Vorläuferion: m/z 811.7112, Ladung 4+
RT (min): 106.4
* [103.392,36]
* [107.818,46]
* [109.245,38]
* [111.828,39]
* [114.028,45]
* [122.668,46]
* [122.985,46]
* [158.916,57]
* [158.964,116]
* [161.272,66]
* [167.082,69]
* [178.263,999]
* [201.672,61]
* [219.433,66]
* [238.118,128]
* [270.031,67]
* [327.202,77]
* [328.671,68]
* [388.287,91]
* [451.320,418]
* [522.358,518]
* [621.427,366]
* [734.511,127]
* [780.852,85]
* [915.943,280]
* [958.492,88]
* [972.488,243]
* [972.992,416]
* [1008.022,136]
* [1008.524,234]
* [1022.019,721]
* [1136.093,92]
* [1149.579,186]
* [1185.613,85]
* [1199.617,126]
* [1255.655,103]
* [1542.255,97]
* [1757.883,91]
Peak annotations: y1 +K(tmtpro) at 451.320; y2 +A at 522.358; y3 +V at 621.427; y4 +I at 734.511; b16++ at 915.943; b17++ +L at 972.488; b18++ +V at 1022.019; b21++ +PSA at 1149.579; b23++ +VL at 1255.655; b17++ M+1 at 972.992
Peptide call: RAFSEADMERPLQELGLVPSAVLIVAK(tmtpro)
Certainty: very likely, 90%
Close rivals: none
Formula: C139[13C]7H244N36[15N]2O42S | Calculated monoisotopic mass: 3242.8022 Da | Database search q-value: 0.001 | Precursor neutral mass: 3242.816 Da | Order not shown by the fragments: R1-G16, P19-A21, V22-L23

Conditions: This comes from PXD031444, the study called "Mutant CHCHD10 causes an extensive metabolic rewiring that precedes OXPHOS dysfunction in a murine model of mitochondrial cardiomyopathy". The sample derives from Mus musculus. Experimental condition: material: heart. The protein sample was treated with trypsin for digestion. The fragmentation method was HCD, and the measurements were made on Orbitrap Fusion Lumos.